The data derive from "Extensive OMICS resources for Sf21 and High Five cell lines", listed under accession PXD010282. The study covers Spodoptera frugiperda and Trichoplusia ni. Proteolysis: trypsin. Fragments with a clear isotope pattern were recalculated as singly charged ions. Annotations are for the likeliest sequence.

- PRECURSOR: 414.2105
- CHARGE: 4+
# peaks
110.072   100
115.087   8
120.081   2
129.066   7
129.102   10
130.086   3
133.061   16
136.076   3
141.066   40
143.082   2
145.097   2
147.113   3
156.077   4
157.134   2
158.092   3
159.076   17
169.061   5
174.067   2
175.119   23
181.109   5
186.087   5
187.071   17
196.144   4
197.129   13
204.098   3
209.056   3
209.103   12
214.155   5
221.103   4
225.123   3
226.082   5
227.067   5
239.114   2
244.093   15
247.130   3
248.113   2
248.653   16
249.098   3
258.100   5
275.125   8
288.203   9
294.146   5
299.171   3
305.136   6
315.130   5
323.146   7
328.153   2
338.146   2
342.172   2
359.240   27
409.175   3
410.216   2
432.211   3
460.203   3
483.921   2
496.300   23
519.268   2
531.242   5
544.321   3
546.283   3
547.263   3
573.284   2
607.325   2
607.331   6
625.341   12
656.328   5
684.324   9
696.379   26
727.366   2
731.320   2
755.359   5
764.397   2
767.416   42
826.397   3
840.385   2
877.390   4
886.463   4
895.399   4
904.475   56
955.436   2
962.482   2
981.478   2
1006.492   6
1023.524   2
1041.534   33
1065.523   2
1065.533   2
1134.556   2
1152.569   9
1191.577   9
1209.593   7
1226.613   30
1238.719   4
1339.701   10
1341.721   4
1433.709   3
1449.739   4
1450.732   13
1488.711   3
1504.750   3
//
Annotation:
175.12	y1 +R
288.20	y2 +L
359.24	y3 +A
496.30	y4 +H
248.65	y4^2
625.34	y5 +E
696.38	y6 +A
767.42	y7 +A
904.48	y8 +H
1041.53	y9 +H
1226.61	y11 +GQ
1339.70	y12 +L
187.07	b2 +AD
315.13	b3 +Q
158.09	y1-NH3
607.33	y5-H2O
886.46	y8-H2O
1023.52	y9-H2O
1152.57	y10-NH3
1209.59	y11-NH3
1449.74	y13-H2O
1450.73	y13-NH3
169.06	b2-H2O
159.08	a2
115.09	int AA-CO
143.08	int AA
181.11	int HA-CO
186.09	int GQ
209.10	int HA
244.09	int DQ
247.13	int HH-CO
275.13	int HH
299.17	int QLG
323.15	int GQH
338.15	int AEH
460.20	int GQHH
110.07	H immonium
Leading candidate: ADQLGQHHAAEHALR
Certainty: 99%
Modified residues: none; Chemical formula: C69H108N26O22; Mass error: -0.2 ppm; Backbone bonds with an ion: 12 of 14; Neutral mass: 1652.813 Da; Order taken from the database: A1-D2, G5-Q6